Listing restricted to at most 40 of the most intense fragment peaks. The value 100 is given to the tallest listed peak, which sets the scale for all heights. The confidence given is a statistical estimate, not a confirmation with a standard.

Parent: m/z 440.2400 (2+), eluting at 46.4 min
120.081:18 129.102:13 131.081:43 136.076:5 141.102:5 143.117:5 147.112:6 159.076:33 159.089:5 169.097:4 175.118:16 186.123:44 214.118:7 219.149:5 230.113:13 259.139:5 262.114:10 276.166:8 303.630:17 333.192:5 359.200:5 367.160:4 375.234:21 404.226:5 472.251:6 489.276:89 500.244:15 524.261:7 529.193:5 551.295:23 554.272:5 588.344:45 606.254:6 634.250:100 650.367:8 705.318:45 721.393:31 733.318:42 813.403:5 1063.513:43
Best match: SAAVFAWK [99%]
Modified residues: none | Molecular formula: C43H62N10O10 | Precursor mass error: +0.5 ppm | Protein: Adenosylhomocysteinase (GSPATT00004317001, A0BCF6) | Organism: Paramecium tetraurelia | Order not fixed by the main ion series: S1-A2
Matched peaks: 147.112 (y1), 333.192 (y2), 404.226 (y3), 551.295 (y4), 650.367 (y5), 721.393 (y6), 159.076 (b2), 230.113 (b3), 129.102 (y1-H2O), 131.081 (a2), 120.081 (imm F), 159.089 (imm W)

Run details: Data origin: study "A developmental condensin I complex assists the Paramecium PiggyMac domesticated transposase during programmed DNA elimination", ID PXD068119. Species: Paramecium tetraurelia. The enzyme used for digestion was trypsin. The peptides were measured on timsTOF Pro 2.